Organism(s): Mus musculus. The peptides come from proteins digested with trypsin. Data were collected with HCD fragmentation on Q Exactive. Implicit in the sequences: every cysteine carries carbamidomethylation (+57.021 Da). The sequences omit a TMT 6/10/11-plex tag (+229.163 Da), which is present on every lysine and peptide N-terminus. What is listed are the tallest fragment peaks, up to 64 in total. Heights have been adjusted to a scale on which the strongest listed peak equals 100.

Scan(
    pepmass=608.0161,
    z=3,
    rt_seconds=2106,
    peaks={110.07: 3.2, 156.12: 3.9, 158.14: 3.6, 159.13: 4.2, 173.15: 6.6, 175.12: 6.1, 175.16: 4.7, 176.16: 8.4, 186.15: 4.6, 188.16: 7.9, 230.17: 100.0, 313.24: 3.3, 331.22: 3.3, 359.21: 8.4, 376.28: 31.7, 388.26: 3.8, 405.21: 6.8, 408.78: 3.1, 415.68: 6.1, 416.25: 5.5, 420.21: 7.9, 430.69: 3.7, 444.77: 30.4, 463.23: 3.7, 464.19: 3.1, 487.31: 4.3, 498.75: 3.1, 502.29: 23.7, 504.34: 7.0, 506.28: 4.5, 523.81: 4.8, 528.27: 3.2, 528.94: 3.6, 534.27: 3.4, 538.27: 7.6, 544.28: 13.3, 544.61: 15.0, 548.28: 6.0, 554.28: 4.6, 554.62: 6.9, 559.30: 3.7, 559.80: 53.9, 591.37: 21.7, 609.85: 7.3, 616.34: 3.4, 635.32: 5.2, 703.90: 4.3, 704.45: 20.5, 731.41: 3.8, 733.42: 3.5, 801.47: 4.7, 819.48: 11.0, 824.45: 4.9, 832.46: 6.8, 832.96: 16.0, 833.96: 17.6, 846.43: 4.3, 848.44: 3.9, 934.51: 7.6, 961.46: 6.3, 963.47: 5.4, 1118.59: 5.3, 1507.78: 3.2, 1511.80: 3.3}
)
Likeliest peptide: WKDDDISQK, near certain, 99%
Mods: only the fixed ones
Chemical formula: C73[13C]12H135N16[15N]3O24
Intensity explained: 55%
Backbone bonds with an ion: 7 of 8
Taxon: Mus musculus
Ions assigned:
* 230.17 = intact tag
* 376.28 = y1
* 388.26 = a1
* 416.25 = b1
* 444.77 = b3^2+
* 487.31 = y2-NH3
* 502.29 = b4^2+
* 504.34 = y2
* 559.80 = b5^2+
* 591.37 = y3
* 616.34 = b6^2+
* 703.90 = y8^2+
* 704.45 = y4
* 801.47 = y5-H2O
* 819.48 = y5
* 934.51 = y6
* 1118.59 = b5